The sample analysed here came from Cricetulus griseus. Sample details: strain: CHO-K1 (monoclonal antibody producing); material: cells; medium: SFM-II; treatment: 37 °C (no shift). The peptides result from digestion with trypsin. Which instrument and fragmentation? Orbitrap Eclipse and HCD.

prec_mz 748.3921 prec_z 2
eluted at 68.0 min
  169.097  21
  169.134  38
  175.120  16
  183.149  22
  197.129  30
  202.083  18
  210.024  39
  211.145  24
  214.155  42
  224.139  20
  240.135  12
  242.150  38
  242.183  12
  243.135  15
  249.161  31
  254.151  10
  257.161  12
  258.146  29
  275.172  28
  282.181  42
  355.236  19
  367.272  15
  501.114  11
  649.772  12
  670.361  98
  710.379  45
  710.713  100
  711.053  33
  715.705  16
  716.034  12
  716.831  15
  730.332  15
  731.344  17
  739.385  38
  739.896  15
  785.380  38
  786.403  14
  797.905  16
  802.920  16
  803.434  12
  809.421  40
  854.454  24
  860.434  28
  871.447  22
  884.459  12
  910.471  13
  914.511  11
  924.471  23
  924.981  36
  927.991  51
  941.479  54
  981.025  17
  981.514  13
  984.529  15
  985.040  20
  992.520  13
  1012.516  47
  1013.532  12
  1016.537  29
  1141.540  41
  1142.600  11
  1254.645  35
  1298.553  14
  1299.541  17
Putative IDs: {"QLLEAGVDPNAVNR": "very strong"}
Mods: none; Elemental formula: C63H106N20O22; Intensity explained: 28%; Organism: Cricetulus griseus; Residues whose order the peaks leave open: Q1-L2, P9-N13
Marked peaks: 175.12 -> y1; 214.16 -> a2; 224.14 -> b2-H2O; 242.15 -> b2; 355.24 -> b3; 670.36 -> y6; 739.39 -> p-H2O++; 785.38 -> y7; 884.46 -> y8; 941.48 -> y9; 1012.52 -> y10; 1254.65 -> y12